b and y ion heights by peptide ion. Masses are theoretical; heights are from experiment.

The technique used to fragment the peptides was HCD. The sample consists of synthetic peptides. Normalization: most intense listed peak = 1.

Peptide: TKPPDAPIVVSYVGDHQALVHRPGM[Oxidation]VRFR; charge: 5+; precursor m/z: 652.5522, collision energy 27
mz:175.119 ab:0.05 <y1>
mz:230.150 ab:0.47 <b2>
mz:327.203 ab:0.05 <b3>
mz:354.190 ab:0.14 <b7++>
mz:410.732 ab:0.03 <b8++>
mz:460.266 ab:0.07 <b9++>
mz:528.296 ab:0.04 <y13+++>
mz:539.282 ab:0.12 <b5>
mz:553.316 ab:0.03 <b11++>
mz:573.983 ab:0.22 <y14+++>
mz:586.317 ab:0.24 <y9++>
mz:602.312 ab:0.04 <b17+++>
mz:610.320 ab:0.14 <b6>
mz:612.325 ab:0.14 <y15+++>
mz:625.992 ab:0.05 <b18+++>
mz:631.332 ab:0.97 <y16+++>
mz:664.355 ab:0.56 <y17+++>
mz:692.393 ab:0.07 <y11++>
mz:718.709 ab:0.38 <y18+++>
mz:727.912 ab:0.07 <y12++>
mz:742.395 ab:0.35 <b21+++>
mz:747.720 ab:1.00 <y19+++>
mz:780.743 ab:0.32 <y20+++>
mz:781.414 ab:0.45 <y6>
mz:791.941 ab:0.08 <y13++>
mz:813.766 ab:0.16 <y21+++>
mz:820.456 ab:0.19 <b8>
mz:851.460 ab:0.05 <y22+++>
mz:878.466 ab:0.05 <y7>
mz:883.811 ab:0.11 <y23+++>
mz:919.525 ab:0.17 <b9>
mz:946.495 ab:0.12 <y16++>

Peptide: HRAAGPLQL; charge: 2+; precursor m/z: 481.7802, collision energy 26
mz:132.102 ab:0.05 <y1>
mz:247.135 ab:0.01 <b5++>
mz:260.160 ab:0.11 <y2>
mz:294.167 ab:0.03 <b2>
mz:295.662 ab:0.11 <b6++>
mz:352.204 ab:0.24 <b7++>
mz:365.204 ab:0.01 <b3>
mz:416.233 ab:1.00 <b8++>
mz:436.242 ab:0.05 <b4>
mz:470.297 ab:0.02 <y4>
mz:493.263 ab:0.09 <b5>
mz:527.319 ab:0.02 <y5>
mz:590.316 ab:0.02 <b6>
mz:598.356 ab:0.01 <y6>
mz:669.393 ab:0.01 <y7>
mz:703.400 ab:0.54 <b7>
mz:825.494 ab:0.02 <y8>
mz:831.458 ab:0.08 <b8>

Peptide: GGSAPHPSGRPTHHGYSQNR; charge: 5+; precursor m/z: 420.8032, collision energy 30
mz:115.050 ab:0.12 <b2>
mz:175.119 ab:0.07 <y1>
mz:202.082 ab:0.03 <b3>
mz:289.162 ab:0.03 <y2>
mz:334.162 ab:0.02 <y5++>
mz:417.220 ab:0.08 <y3>
mz:431.202 ab:0.31 <y7++>
mz:459.557 ab:0.01 <b14+++>
mz:499.575 ab:0.04 <y13+++>
mz:504.252 ab:0.24 <y4>
mz:531.926 ab:1.00 <y14+++>
mz:532.919 ab:0.10 <b16+++>
mz:577.612 ab:0.18 <y15+++>
mz:598.781 ab:0.03 <y10++>
mz:609.963 ab:0.06 <y16+++>
mz:667.316 ab:0.12 <y5>
mz:724.337 ab:0.28 <y6>
mz:748.859 ab:0.11 <y13++>
mz:797.385 ab:0.62 <y14++>
mz:798.874 ab:0.04 <b16++>
mz:861.396 ab:0.03 <y7>

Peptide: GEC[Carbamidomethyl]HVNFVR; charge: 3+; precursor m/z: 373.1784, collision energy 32
mz:175.119 ab:0.75 <y1>
mz:187.071 ab:0.22 <b2>
mz:211.132 ab:0.04 <y3++>
mz:242.584 ab:0.01 <b4++>
mz:274.187 ab:0.43 <y2>
mz:347.102 ab:0.02 <b3>
mz:386.217 ab:0.61 <y6++>
mz:421.256 ab:0.49 <y3>
mz:466.232 ab:0.20 <y7++>
mz:484.161 ab:0.06 <b4>
mz:530.753 ab:0.01 <y8++>
mz:535.299 ab:0.95 <y4>
mz:583.229 ab:0.03 <b5>
mz:634.367 ab:1.00 <y5>
mz:697.272 ab:0.01 <b6>
mz:771.426 ab:0.10 <y6>

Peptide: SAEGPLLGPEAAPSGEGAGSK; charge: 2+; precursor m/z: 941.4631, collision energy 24
mz:147.113 ab:0.04 <y1>
mz:159.076 ab:0.03 <b2>
mz:234.145 ab:0.04 <y2>
mz:288.119 ab:0.03 <b3>
mz:291.166 ab:0.18 <y3>
mz:345.140 ab:0.04 <b4>
mz:362.203 ab:0.06 <y4>
mz:419.225 ab:0.21 <y5>
mz:442.193 ab:0.01 <b5>
mz:466.228 ab:0.01 <y11++>
mz:548.267 ab:0.03 <y6>
mz:555.277 ab:0.06 <b6>
mz:605.289 ab:0.09 <y7>
mz:668.361 ab:0.11 <b7>
mz:692.321 ab:0.05 <y8>
mz:725.383 ab:0.01 <b8>
mz:789.374 ab:1.00 <y9>
mz:860.411 ab:0.30 <y10>
mz:862.429 ab:0.13 <y19++>
mz:1022.515 ab:0.06 <b11>
mz:1093.552 ab:0.19 <b12>
mz:1214.565 ab:0.03 <y14>
mz:1277.637 ab:0.02 <b14>
mz:1463.701 ab:0.02 <b16>
mz:1591.760 ab:0.01 <b18>

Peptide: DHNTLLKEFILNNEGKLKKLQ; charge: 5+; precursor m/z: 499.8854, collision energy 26
mz:147.076 ab:0.05 <y1>
mz:184.072 ab:0.01 <b3++>
mz:253.093 ab:0.08 <b2>
mz:260.160 ab:0.03 <y2>
mz:291.138 ab:0.01 <b5++>
mz:315.221 ab:0.01 <y5++>
mz:353.217 ab:0.03 <y9+++>
mz:367.136 ab:0.02 <b3>
mz:388.255 ab:0.03 <y3>
mz:391.231 ab:0.07 <y10+++>
mz:407.779 ab:0.15 <y7++>
mz:411.727 ab:0.01 <b7++>
mz:428.926 ab:0.11 <y11+++>
mz:442.247 ab:0.01 <b11+++>
mz:468.184 ab:0.10 <b4>
mz:472.300 ab:0.13 <y8++>
mz:476.248 ab:0.15 <b8++>
mz:480.261 ab:0.01 <b12+++>
mz:516.350 ab:0.02 <y4>
mz:529.322 ab:0.45 <y9++>
mz:549.783 ab:0.79 <b9++>
mz:581.268 ab:0.11 <b5>
mz:586.343 ab:1.00 <y10++>
mz:601.356 ab:0.03 <y15+++>
mz:606.325 ab:0.51 <b10++>
mz:629.434 ab:0.03 <y5>
mz:639.051 ab:0.04 <y16+++>
mz:642.885 ab:0.33 <y11++>
mz:662.867 ab:0.08 <b11++>
mz:694.352 ab:0.26 <b6>
mz:699.427 ab:0.01 <y12++>
mz:719.888 ab:0.01 <b12++>
mz:776.910 ab:0.01 <b13++>
mz:814.551 ab:0.02 <y7>
mz:822.447 ab:0.02 <b7>
mz:837.483 ab:0.01 <y14++>
mz:943.594 ab:0.01 <y8>
mz:951.489 ab:0.02 <b8>
mz:1098.558 ab:0.03 <b9>

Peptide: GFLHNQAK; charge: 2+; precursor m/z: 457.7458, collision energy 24
mz:147.113 ab:0.20 <y1>
mz:205.097 ab:0.42 <b2>
mz:218.150 ab:0.10 <y2>
mz:299.159 ab:0.46 <y5++>
mz:318.181 ab:0.08 <b3>
mz:346.208 ab:0.06 <y3>
mz:349.174 ab:0.02 <b6++>
mz:355.701 ab:0.85 <y6++>
mz:384.693 ab:0.02 <b7++>
mz:429.235 ab:0.19 <y7++>
mz:455.240 ab:0.13 <b4>
mz:460.251 ab:0.50 <y4>
mz:569.283 ab:0.05 <b5>
mz:597.310 ab:1.00 <y5>
mz:697.342 ab:0.09 <b6>
mz:710.394 ab:0.47 <y6>
mz:768.379 ab:0.20 <b7>

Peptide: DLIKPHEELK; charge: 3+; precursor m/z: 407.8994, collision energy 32
mz:147.113 ab:0.18 <y1>
mz:229.118 ab:0.16 <b2>
mz:260.197 ab:0.19 <y2>
mz:328.174 ab:0.09 <y5++>
mz:342.202 ab:0.01 <b3>
mz:352.708 ab:0.03 <b6++>
mz:376.701 ab:0.32 <y6++>
mz:389.239 ab:0.04 <y3>
mz:417.229 ab:0.04 <b7++>
mz:440.748 ab:0.24 <y7++>
mz:481.751 ab:0.06 <b8++>
mz:497.290 ab:0.08 <y8++>
mz:518.282 ab:0.19 <y4>
mz:538.293 ab:0.01 <b9++>
mz:553.832 ab:0.01 <y9++>
mz:655.341 ab:0.20 <y5>
mz:704.409 ab:0.02 <b6>
mz:752.394 ab:1.00 <y6>
mz:880.489 ab:0.03 <y7>
mz:962.494 ab:0.01 <b8>

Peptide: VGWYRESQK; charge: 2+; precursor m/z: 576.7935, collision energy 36
mz:147.113 ab:0.49 <y1>
mz:157.097 ab:0.23 <b2>
mz:275.171 ab:0.03 <y2>
mz:343.176 ab:0.09 <b3>
mz:362.203 ab:0.14 <y3>
mz:405.709 ab:0.02 <y6++>
mz:491.246 ab:0.06 <y4>
mz:498.749 ab:0.24 <y7++>
mz:527.259 ab:0.64 <y8++>
mz:647.347 ab:0.20 <y5>
mz:662.341 ab:0.12 <b5>
mz:791.383 ab:0.12 <b6>
mz:810.410 ab:0.69 <y6>
mz:878.416 ab:0.25 <b7>
mz:996.490 ab:0.32 <y7>
mz:1006.474 ab:0.31 <b8>
mz:1053.511 ab:1.00 <y8>

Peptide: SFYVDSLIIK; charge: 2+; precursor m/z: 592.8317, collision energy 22
mz:147.113 ab:0.05 <y1>
mz:235.108 ab:0.61 <b2>
mz:260.197 ab:0.05 <y2>
mz:373.281 ab:0.03 <y3>
mz:394.250 ab:0.01 <y7++>
mz:398.171 ab:0.31 <b3>
mz:475.781 ab:0.37 <y8++>
mz:486.365 ab:0.01 <y4>
mz:497.239 ab:0.08 <b4>
mz:549.316 ab:0.05 <y9++>
mz:573.397 ab:0.06 <y5>
mz:612.266 ab:0.02 <b5>
mz:688.424 ab:0.37 <y6>
mz:699.298 ab:0.01 <b6>
mz:787.492 ab:0.47 <y7>
mz:812.383 ab:0.01 <b7>
mz:925.467 ab:0.02 <b8>
mz:950.556 ab:1.00 <y8>
mz:1038.551 ab:0.01 <b9>
mz:1097.624 ab:0.01 <y9>

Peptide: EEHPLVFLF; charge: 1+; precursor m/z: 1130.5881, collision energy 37
mz:279.170 ab:0.05 <y2>
mz:396.151 ab:1.00 <b3>
mz:493.204 ab:0.23 <b4>
mz:606.288 ab:0.34 <b5>
mz:705.357 ab:0.13 <b6>